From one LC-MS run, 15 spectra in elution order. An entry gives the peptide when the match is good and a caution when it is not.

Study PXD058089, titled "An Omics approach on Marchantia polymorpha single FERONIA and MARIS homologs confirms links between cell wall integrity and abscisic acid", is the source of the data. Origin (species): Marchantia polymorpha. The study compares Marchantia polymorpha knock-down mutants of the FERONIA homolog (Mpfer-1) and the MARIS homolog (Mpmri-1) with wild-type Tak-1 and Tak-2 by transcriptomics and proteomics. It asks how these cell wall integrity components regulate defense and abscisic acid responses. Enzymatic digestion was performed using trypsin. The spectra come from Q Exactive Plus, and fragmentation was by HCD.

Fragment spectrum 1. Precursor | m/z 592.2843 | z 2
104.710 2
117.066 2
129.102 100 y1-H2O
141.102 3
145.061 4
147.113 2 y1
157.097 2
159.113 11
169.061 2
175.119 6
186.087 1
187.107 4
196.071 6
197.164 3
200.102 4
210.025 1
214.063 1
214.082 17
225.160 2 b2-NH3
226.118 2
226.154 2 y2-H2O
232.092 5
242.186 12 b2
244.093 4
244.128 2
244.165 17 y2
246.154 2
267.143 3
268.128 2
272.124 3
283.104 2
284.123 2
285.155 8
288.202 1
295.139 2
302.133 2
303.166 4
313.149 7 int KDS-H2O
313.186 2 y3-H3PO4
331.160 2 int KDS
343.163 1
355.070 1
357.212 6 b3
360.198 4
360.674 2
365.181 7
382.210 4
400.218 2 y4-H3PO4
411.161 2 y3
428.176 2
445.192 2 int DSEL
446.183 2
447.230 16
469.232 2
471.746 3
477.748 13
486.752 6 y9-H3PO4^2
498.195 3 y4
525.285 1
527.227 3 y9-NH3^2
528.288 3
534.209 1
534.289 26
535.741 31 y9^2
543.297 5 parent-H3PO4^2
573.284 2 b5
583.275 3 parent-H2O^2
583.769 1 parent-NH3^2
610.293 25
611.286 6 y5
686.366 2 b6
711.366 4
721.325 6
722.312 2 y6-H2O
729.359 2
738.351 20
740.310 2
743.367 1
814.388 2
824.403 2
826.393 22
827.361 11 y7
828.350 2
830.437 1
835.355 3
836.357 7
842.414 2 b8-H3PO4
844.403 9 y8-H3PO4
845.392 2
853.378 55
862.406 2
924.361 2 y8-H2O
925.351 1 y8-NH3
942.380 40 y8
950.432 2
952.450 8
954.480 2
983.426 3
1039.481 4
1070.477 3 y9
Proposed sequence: IKDSELSS[Phospho]PK
Confidence in the match: 0.95
Mods: phosphorylation on S8 | Molecular formula: C47H83N12O21P | Intensity explained: 44% | Precursor neutral mass: 1182.554 Da | Order taken from the database: S4-E5

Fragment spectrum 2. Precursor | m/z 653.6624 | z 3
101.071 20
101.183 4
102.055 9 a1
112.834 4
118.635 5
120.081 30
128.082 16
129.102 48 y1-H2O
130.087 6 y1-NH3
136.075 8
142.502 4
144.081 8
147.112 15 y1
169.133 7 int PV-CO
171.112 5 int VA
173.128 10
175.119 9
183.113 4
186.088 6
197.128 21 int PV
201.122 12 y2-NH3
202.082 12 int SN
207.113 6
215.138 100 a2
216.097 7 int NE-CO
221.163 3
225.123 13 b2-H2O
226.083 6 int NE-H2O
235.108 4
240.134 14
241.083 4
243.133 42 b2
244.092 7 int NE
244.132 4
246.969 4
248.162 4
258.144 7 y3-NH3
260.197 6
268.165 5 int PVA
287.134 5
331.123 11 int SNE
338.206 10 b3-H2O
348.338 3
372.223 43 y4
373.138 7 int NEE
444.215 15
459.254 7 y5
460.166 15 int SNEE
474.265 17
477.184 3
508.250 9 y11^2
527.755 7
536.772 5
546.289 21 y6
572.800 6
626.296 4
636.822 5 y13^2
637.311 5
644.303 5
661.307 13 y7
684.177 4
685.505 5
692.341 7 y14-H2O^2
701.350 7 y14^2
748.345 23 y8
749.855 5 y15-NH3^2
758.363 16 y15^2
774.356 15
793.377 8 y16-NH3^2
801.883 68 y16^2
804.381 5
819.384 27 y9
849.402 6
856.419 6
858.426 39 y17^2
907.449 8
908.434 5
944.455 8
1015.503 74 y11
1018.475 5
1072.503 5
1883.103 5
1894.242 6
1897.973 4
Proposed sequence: EIISNEEKPVASDSSPGAK picked at isotope +1
Confidence in the match: 0.99
Mods: none | Molecular formula: C82H136N22O33 | Intensity explained: 68% | Precursor neutral mass: 1957.965 Da (M+1 peak) | Order taken from the database: E1-I2, E7-K8, P9-V10, P16-A18

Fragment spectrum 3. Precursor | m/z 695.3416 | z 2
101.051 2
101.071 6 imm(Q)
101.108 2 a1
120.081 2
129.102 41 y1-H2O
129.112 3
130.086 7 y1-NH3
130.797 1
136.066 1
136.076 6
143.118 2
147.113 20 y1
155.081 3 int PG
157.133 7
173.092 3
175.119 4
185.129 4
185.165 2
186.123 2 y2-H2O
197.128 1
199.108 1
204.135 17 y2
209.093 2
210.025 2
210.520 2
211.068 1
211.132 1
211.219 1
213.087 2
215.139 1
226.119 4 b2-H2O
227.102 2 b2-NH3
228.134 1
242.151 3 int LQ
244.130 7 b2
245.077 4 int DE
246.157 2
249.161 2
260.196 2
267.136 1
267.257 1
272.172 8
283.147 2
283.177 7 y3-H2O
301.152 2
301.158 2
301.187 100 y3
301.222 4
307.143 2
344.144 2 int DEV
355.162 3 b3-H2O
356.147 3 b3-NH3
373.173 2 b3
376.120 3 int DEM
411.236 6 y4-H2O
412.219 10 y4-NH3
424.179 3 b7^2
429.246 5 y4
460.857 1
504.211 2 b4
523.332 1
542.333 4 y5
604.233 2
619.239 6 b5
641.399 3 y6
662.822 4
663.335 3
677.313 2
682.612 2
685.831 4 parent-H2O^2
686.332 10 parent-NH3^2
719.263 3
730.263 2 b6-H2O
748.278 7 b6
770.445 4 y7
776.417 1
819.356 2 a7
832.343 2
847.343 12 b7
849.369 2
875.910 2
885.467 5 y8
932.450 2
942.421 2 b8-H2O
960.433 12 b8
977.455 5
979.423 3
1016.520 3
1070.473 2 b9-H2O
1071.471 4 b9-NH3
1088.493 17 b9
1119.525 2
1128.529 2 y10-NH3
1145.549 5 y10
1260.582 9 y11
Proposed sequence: KDEMDEVLQPGK picked at isotope +1
Confidence in the match: 0.99
Mods: none | Molecular formula: C58H97N15O22S | Intensity explained: 75% | Precursor neutral mass: 1388.669 Da (M+1 peak) | Order taken from the database: none

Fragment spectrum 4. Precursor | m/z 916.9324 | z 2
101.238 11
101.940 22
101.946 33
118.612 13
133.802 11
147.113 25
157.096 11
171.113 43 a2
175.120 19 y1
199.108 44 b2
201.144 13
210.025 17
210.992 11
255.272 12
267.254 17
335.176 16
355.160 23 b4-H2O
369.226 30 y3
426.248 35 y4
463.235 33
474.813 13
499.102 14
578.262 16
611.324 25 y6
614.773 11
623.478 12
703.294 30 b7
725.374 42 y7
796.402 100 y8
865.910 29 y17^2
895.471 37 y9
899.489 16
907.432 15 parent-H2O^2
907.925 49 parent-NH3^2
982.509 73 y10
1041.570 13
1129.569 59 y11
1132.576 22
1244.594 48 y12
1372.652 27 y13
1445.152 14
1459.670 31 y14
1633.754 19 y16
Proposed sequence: TPSSSQDFSVANGQGPPR picked at isotope +1
Confidence in the match: 0.99
Mods: none | Molecular formula: C76H118N24O29 | Intensity explained: 67% | Precursor neutral mass: 1831.850 Da (M+1 peak) | Order taken from the database: G13-Q14

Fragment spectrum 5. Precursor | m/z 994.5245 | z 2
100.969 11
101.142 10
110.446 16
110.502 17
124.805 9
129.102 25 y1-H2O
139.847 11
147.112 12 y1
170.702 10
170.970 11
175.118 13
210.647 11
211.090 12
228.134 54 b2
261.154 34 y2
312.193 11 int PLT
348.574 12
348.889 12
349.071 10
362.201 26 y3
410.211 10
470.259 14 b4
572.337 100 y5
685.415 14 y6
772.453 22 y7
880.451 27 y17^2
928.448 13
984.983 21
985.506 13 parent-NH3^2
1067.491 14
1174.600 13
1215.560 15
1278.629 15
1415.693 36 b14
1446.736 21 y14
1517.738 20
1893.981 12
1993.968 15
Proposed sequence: VQLEASGKDTADSLPLTNK picked at isotope +1
Confidence in the match: 0.99
Mods: none | Molecular formula: C84H143N23O32 | Intensity explained: 57% | Precursor neutral mass: 1987.034 Da (M+1 peak) | Order taken from the database: V1-Q2, L3-E4, S6-D12, P15-L16

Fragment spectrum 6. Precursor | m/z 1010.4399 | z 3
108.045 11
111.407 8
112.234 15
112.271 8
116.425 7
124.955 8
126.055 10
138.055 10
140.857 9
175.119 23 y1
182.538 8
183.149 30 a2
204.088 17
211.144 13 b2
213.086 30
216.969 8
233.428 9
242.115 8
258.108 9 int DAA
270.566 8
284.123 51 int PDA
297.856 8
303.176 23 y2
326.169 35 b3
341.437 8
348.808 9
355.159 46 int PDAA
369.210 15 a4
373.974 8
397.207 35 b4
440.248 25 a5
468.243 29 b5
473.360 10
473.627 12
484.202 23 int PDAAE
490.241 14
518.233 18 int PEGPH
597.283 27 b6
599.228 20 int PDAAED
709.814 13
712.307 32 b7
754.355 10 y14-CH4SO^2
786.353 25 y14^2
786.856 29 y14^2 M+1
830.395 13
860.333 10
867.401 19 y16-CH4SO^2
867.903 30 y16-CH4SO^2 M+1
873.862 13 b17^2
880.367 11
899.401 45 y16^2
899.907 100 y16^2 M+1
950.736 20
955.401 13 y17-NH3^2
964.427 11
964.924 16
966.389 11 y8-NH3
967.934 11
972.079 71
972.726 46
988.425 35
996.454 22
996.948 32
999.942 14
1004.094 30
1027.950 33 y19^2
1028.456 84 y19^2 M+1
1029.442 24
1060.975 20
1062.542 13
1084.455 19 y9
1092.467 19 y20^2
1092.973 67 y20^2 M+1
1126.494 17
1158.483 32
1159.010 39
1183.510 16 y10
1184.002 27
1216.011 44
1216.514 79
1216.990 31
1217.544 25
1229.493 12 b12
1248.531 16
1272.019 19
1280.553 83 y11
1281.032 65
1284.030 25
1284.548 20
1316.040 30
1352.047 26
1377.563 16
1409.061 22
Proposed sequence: LPDAAEDMEGAEPEGPHPVTESSM[Oxidation]TEQR picked at isotope +3
Confidence in the match: 0.98
Mods: oxidation on M24 | Molecular formula: C123H192N34O51S2 | Intensity explained: 48% | Precursor neutral mass: 3028.298 Da (M+3 peak) | Order taken from the database: L1-P2, G10-E12, P13-E14, G15-H17, T20-E26

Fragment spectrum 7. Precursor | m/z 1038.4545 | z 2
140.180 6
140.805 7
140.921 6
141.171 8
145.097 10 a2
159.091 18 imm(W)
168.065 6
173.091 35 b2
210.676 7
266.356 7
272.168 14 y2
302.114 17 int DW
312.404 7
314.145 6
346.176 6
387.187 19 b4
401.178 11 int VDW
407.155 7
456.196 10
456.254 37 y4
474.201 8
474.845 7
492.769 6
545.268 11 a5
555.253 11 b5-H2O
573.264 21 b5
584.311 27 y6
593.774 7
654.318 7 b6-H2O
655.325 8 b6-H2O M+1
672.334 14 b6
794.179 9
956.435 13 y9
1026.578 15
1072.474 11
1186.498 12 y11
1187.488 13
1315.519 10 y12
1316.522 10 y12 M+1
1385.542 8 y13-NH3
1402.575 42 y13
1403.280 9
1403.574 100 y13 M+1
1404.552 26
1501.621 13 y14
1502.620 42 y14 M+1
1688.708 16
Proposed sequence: TAVDWVSEDDQEDGAPSPR picked at isotope +2
Confidence in the match: 0.99
Mods: none | Molecular formula: C86H128N24O36 | Intensity explained: 71% | Precursor neutral mass: 2074.894 Da (M+2 peak) | Order taken from the database: T1-A2, V3-D4, Q11-D13, G14-A15, P16-S17, P18-R19

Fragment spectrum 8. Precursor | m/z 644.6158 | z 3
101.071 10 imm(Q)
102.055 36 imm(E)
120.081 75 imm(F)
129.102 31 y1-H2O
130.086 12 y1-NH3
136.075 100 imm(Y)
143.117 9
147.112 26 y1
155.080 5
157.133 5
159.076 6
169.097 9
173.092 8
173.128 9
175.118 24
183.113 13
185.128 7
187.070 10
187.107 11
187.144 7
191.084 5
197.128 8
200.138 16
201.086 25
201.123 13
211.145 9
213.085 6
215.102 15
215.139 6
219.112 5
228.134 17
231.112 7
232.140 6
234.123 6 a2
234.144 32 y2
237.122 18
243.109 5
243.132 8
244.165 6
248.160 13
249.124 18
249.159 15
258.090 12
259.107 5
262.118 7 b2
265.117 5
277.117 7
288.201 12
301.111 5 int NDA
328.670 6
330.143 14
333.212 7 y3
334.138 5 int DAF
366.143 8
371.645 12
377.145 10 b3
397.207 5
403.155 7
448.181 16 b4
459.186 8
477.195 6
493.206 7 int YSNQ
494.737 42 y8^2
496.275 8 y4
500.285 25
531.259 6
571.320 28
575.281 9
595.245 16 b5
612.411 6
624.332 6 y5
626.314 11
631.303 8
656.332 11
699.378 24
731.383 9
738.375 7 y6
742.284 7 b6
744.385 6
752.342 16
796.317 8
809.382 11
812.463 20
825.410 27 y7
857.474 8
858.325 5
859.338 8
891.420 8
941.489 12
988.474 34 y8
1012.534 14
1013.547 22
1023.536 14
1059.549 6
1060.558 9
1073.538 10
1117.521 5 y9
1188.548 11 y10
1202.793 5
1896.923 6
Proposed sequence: FNDAFM[Oxidation]AEYSNQYVSK picked at isotope +2
Confidence in the match: 0.99
Mods: oxidation on M6 | Molecular formula: C86H120N20O29S | Intensity explained: 42% | Precursor neutral mass: 1930.826 Da (M+2 peak) | Order taken from the database: F1-N2

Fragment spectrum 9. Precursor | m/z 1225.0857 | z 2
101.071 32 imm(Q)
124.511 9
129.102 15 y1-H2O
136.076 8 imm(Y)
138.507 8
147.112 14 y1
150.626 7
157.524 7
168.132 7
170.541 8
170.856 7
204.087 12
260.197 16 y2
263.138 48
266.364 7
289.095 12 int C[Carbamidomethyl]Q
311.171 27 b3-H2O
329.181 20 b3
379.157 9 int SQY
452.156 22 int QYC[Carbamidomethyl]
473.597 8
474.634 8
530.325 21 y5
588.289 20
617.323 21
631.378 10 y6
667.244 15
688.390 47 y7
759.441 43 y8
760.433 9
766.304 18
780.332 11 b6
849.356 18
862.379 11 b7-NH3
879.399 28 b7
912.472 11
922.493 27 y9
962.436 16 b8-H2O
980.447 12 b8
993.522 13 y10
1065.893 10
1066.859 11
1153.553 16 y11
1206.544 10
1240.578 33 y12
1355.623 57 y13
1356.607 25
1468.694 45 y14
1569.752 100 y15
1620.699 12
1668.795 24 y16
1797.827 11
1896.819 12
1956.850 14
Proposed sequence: ISQYC[Carbamidomethyl]QVTLDSC[Carbamidomethyl]AYAGTGNVLK picked at isotope +1
Confidence in the match: 0.99
Mods: carbamidomethylation on C5 and carbamidomethylation on C12 | Molecular formula: C104H166N28O36S2 | Intensity explained: 66% | Precursor neutral mass: 2448.157 Da (M+1 peak) | Order taken from the database: I1-Q3, Y4-Q6, G18-V20

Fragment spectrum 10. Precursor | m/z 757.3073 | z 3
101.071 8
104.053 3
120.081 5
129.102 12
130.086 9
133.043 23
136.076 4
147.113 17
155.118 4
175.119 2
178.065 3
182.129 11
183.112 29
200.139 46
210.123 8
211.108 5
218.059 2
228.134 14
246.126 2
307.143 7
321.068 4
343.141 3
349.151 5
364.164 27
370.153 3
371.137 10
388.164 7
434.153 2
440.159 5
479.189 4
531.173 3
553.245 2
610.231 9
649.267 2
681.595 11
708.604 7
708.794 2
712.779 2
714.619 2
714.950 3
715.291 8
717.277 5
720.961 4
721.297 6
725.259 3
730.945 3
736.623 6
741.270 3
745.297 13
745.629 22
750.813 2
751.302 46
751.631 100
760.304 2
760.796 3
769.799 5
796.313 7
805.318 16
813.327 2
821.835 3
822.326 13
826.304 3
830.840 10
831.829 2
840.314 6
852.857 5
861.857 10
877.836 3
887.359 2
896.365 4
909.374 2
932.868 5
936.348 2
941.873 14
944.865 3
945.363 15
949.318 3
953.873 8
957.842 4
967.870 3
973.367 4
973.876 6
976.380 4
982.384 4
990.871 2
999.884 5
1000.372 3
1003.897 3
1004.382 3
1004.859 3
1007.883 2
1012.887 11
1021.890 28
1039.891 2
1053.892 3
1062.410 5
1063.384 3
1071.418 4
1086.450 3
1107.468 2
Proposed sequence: not identified
Precursor neutral mass: 2268.900 Da

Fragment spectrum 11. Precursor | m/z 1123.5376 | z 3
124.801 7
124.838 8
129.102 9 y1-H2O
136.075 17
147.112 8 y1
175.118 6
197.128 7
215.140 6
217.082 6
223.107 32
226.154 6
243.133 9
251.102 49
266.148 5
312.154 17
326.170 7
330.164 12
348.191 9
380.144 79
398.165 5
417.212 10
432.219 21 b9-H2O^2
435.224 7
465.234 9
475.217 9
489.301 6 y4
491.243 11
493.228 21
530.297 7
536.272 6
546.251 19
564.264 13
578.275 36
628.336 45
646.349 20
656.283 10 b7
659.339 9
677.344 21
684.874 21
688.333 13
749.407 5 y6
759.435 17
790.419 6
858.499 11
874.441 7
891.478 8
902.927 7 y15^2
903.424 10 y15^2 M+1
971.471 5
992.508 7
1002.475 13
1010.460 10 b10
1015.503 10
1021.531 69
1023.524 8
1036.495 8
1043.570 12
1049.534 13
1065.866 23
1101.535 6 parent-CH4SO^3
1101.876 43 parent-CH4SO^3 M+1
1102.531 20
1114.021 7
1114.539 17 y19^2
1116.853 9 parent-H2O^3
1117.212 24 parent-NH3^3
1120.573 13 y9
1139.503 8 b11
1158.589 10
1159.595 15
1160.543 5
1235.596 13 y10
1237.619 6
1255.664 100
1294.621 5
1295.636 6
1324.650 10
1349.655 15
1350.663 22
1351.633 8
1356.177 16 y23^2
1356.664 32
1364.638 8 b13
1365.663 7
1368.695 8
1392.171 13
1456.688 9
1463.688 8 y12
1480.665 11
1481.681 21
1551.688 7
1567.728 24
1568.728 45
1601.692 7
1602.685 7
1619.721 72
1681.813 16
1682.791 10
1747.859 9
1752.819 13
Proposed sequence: GDSPVEAPKEEPKPTPEDDLDELEM[Oxidation]LQTLK picked at isotope +2
Confidence in the match: 0.65
Precursor neutral mass: 3367.591 Da (M+2 peak)

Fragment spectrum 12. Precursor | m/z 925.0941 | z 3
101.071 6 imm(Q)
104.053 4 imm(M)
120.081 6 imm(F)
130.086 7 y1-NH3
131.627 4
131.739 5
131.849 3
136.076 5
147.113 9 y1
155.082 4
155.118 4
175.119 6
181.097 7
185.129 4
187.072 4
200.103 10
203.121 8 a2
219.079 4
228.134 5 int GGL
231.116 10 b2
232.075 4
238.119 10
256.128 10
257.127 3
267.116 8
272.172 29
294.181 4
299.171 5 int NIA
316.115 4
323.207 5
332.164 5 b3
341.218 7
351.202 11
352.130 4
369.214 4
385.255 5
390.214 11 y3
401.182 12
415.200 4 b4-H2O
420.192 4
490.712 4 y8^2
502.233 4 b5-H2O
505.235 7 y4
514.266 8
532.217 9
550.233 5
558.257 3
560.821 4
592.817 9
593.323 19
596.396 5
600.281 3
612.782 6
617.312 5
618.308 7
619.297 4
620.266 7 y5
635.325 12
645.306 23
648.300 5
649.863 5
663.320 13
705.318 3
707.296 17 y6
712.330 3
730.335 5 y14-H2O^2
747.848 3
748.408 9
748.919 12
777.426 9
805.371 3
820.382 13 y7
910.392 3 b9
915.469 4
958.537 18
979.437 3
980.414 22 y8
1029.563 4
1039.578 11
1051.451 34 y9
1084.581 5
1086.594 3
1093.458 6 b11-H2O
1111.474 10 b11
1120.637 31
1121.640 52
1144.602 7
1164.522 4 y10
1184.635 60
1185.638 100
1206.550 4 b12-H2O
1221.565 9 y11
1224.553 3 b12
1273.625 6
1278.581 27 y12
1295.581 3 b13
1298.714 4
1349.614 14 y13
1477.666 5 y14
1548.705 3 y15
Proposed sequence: VMTTSFN[Deamidated]GASNIAQAGGLAC[Carbamidomethyl]LSDDGWK picked at isotope +1
Confidence in the match: 0.85
Mods: deamidation on N7 and carbamidomethylation on C20 | Molecular formula: C117H182N32O42S2 | Intensity explained: 30% | Precursor neutral mass: 2772.260 Da (M+1 peak) | Order taken from the database: V1-M2, T4-A9, S10-N11, G25-W26

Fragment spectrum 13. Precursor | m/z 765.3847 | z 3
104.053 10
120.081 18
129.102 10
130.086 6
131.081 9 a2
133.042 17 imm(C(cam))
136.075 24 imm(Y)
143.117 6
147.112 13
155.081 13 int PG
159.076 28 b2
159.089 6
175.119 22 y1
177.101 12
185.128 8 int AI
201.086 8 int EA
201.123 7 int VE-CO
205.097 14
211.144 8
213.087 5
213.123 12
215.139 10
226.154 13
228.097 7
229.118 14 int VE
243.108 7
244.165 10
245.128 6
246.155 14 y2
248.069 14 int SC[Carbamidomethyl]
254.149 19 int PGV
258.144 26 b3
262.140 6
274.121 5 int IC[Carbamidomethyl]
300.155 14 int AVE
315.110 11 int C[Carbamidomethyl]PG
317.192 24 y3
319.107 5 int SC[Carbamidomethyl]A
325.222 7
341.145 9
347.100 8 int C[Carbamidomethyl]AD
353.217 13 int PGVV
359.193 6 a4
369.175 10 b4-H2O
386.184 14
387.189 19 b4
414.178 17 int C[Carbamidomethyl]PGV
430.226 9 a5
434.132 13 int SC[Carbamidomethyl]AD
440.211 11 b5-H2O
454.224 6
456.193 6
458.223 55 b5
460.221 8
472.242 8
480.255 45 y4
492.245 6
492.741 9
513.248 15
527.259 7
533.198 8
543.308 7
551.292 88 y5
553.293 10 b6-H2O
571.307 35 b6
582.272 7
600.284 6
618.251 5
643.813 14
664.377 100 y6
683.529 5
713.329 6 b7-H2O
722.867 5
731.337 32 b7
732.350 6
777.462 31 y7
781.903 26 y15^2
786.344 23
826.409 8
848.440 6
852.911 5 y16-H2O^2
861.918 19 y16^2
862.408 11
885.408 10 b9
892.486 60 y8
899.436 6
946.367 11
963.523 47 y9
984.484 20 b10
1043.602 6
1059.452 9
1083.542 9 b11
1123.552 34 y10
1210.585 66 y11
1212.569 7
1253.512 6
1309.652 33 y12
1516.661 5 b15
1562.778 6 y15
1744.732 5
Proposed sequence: SAVEAIC[Carbamidomethyl]PGVVSC[Carbamidomethyl]ADIIAYAAR picked at isotope +1
Confidence in the match: 0.99
Mods: carbamidomethylation on C7 and carbamidomethylation on C13 | Molecular formula: C98H161N27O32S2 | Intensity explained: 72% | Precursor neutral mass: 2293.132 Da (M+1 peak) | Order taken from the database: S1-A2, P8-G9

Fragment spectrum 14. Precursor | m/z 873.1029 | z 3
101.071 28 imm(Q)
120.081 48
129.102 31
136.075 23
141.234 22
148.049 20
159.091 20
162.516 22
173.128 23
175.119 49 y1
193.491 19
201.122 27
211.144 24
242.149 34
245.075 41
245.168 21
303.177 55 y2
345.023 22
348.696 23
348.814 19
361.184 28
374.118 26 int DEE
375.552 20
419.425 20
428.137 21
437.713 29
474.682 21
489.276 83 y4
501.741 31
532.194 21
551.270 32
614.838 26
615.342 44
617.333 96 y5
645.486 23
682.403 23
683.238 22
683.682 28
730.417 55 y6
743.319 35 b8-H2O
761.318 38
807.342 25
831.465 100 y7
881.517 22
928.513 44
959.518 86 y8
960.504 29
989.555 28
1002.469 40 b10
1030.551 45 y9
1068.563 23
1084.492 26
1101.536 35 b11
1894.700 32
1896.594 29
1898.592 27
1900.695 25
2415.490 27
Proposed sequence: TN[Deamidated]GDSATILQVLDEEAQTIQSVQR
Confidence in the match: 0.80
Precursor neutral mass: 2616.287 Da

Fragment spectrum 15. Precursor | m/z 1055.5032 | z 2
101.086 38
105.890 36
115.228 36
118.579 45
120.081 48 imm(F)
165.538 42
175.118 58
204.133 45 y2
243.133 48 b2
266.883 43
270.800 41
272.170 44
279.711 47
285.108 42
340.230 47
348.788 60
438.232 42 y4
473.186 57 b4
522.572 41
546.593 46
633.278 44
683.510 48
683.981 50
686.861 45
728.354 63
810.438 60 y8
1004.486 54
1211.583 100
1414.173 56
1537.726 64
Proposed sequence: IEDDVYYSNSITGTLSFGK picked at isotope +1
Confidence in the match: 0.90
Mods: none | Molecular formula: C94H141N21O34 | Intensity explained: 20% | Precursor neutral mass: 2108.992 Da (M+1 peak) | Order taken from the database: I1-E2, V5-I11, T12-L15, S16-F17, G18-K19